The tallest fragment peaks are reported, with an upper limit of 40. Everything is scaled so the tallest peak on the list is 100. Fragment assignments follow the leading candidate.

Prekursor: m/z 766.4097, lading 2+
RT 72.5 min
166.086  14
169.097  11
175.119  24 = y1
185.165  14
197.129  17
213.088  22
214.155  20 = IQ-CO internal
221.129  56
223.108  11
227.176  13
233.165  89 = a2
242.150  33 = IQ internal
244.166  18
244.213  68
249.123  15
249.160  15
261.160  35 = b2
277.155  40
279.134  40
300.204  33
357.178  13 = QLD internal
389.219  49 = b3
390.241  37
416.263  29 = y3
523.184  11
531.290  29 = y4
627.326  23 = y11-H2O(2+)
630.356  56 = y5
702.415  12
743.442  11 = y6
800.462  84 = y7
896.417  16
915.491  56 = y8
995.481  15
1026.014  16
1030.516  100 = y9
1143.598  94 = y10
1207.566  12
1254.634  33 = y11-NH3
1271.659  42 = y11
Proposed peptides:
1. FIQLDDGIVDQIR, probability 99%
Molecular formula: C68H110N18O22
Theoretical neutral mass: 1530.8042 Da
Precursor error: +0.4 ppm
Matched intensity: 62%
Cleavages seen: 10 of 12
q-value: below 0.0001
Source protein: HD domain-containing protein (EHI_110510, C4LUA0)
Protein positions: 300-312
Organism: Entamoeba histolytica

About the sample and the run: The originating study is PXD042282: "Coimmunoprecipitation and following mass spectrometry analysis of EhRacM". The sample was sourced from Entamoeba histolytica HM-1:IMSS. Recorded for this sample: strain: HM-1:IMSS; material: trophozoites; genotype: HA-EhRacM overexpression; treatment: DSP crosslinking; medium: BIS medium; extract: anti-HA co-immunoprecipitation eluate. Protease: trypsin. Source instrument: Orbitrap Fusion Lumos.